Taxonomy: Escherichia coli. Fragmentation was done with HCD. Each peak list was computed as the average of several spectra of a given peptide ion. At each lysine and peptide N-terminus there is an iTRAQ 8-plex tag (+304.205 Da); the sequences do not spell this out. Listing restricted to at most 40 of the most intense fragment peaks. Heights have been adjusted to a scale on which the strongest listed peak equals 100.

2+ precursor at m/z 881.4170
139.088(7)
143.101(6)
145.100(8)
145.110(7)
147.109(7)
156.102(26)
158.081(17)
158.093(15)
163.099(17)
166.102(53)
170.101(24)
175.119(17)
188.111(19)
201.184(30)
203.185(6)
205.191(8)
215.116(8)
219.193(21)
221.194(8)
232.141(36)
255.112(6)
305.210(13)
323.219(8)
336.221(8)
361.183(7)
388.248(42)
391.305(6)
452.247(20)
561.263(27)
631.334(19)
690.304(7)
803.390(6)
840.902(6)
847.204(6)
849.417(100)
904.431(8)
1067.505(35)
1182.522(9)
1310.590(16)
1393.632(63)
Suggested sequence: M[Oxidation]QDYTLEAEEGR - almost certain, 99%
Chemical formula: C66[13C]7H116N19[15N]O28S; Calculated monoisotopic mass: 1760.8194 Da; Bonds covered: 10 of 11; Stretches of unproven order: A8-E9
Fragment annotation:
y1	175.119
y2	232.141
y3	361.183
y5	561.263
y6	690.304
y7	803.390
y8	904.431
y9	1067.505
y10	1182.522
y11	1310.590
b1	452.247
y1-NH3	158.093
y2-NH3	215.116
b3-CH4SO	631.334
p-CH4SO++	849.417
intact tag	305.210